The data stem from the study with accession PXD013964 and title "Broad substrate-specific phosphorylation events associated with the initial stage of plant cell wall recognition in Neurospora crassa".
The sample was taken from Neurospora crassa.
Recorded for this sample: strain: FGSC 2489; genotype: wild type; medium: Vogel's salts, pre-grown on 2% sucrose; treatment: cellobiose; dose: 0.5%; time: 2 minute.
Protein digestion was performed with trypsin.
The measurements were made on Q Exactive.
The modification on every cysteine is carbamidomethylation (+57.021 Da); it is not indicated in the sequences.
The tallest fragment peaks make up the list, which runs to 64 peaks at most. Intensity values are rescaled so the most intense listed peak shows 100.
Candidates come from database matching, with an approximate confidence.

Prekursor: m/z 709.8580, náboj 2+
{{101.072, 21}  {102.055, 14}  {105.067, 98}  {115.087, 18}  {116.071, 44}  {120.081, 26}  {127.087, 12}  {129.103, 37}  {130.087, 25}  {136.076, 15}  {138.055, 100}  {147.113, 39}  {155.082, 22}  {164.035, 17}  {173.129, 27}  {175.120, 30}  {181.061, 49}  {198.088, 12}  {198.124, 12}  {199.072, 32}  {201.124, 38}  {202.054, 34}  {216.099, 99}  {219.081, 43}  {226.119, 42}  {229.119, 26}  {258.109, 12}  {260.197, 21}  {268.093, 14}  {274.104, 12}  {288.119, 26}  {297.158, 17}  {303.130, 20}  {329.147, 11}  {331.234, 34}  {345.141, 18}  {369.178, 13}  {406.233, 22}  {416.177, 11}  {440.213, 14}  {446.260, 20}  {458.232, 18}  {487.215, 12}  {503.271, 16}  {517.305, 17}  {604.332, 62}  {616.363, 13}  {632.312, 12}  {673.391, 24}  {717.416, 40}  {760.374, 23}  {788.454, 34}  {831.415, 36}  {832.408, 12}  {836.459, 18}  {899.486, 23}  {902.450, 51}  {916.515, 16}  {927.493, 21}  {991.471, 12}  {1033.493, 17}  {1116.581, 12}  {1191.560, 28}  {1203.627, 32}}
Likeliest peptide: SQSGE(me)QALSADALK, very likely, 90%
Calculated mass: 1417.7049 Da | Precursor mass error: -2.4 ppm | Explained intensity: 39% | Protein: Iron-sulfur cluster biogenesis chaperone, mitochondrial (hsp70-5, Q7RVX2) | Organism: Neurospora crassa | Measured neutral mass: 1417.701 Da | Residues the ladder does not order: S1-Q2, G4-E5
What each peak is: 147.11 y1+, 260.20 y2+, 331.23 y3+, 446.26 y4+, 517.31 y5+, 604.33 y6+, 717.42 y7+, 788.45 y8+, 916.52 y9+, 1116.58 y11+, 1203.63 y12+, 216.10 b2+, 303.13 b3+, 129.10 y1-H2O+, 130.09 y1-NH3+, 899.49 y9-NH3+, 198.09 b2-H2O+, 199.07 b2-NH3+, 258.11 ADA internal, 274.10 SAD internal, 288.12 SGE(me) internal, 329.15 GE(me)Q internal, 345.14 SADA internal, 416.18 QSGE(me) internal, 101.07 Imm-Q